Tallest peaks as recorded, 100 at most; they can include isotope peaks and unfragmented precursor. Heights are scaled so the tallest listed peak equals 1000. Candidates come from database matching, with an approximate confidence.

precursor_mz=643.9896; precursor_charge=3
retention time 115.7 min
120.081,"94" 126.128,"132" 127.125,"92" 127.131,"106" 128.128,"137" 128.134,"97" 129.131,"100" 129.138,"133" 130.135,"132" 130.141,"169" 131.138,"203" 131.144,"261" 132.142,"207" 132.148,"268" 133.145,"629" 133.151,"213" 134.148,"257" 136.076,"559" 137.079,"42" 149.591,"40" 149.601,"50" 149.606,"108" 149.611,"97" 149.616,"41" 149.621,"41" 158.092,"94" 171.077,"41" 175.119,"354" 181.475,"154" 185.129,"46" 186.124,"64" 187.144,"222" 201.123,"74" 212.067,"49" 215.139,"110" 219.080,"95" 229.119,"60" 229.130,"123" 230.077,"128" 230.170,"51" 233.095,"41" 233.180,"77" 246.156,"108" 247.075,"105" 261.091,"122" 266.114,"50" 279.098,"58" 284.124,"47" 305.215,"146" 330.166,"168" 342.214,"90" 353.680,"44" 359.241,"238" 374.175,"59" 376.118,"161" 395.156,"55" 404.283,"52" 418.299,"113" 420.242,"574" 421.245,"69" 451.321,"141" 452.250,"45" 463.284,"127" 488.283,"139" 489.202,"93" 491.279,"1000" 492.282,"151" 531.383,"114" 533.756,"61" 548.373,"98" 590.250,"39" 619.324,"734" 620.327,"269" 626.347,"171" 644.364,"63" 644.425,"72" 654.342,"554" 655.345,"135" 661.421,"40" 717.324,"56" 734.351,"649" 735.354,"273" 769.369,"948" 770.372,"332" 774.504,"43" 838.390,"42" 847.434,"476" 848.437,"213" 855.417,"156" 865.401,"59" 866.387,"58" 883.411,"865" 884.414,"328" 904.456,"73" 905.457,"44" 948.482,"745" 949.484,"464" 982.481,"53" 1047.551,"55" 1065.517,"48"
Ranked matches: {"(+304.21)-DAYDNVTLDMELAR": 0.99}
Mods: a TMTpro tag on the N-terminus; Chemical formula: C76[13C]7H133N19[15N]2O29S; Monoisotopic mass: 1928.9474 Da; Matched intensity: 88%; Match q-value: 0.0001; Source protein: Proline dehydrogenase 1, mitochondrial (Prodh, Q9WU79); Protein positions: 417-430; Species: Mus musculus; Precursor neutral mass: 1928.947 Da; Order not fixed by the main ion series: none
Annotation: 491.279 b2+ | 769.369 b4+ | 883.411 b5+ | 948.482 y8+ | 619.324 y5+ | 734.351 y6+ | 133.145 reporter ion | 420.242 b1+ | 136.076 imm Y | 654.342 b3+ | 847.434 y7+ | 949.484 y8+ isotope | 175.119 y1+ | 770.372 b4+ isotope | 884.414 b5+ isotope | 735.354 y6+ isotope | 620.327 y5+ isotope | 132.148 reporter ion | 131.144 reporter ion | 134.148 reporter ion | 359.241 y3+ | 187.144 int. TL-CO | 133.151 reporter ion | 848.437 y7+ isotope | 132.142 reporter ion | 131.138 reporter ion | 626.347 a3+ | 130.141 reporter ion | 330.166 int. TLD | 376.118 int. DME | 855.417 a5+ | 492.282 b2+ isotope | 305.215 intact tag | 488.283 y4+ | 128.128 reporter ion | 655.345 b3+ isotope | 129.138 reporter ion | 126.128 reporter ion | 130.135 reporter ion | 230.077 int. DN | 463.284 a2+ | 229.130 y2-NH3+ | 261.091 int. ME | 215.139 int. TL | 246.156 y2+ | 127.131 reporter ion | 247.075 int. DM | 129.131 reporter ion | 128.134 reporter ion | 219.080 int. DM-CO | 158.092 y1-NH3+ | 489.202 int. LDME | 127.125 reporter ion | 342.214 y3-NH3+ | 201.123 int. VT | 421.245 b1+ isotope | 229.119 int. LD | 374.175 int. MEL | 865.401 b5-H2O+ | 279.098 int. YD | 866.387 b5-NH3+ | 717.324 y6-NH3+ | 1047.551 y9+ | 982.481 b6+ | 1065.517 b7-H2O+ | 185.129 int. LA | 137.079 imm Y isotope | 233.095 int. ME-CO

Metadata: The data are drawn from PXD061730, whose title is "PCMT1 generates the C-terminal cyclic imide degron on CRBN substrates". The study's record names Homo sapiens and Mus musculus. The protease here was trypsin. Instrument and fragmentation method: Orbitrap Eclipse, HCD.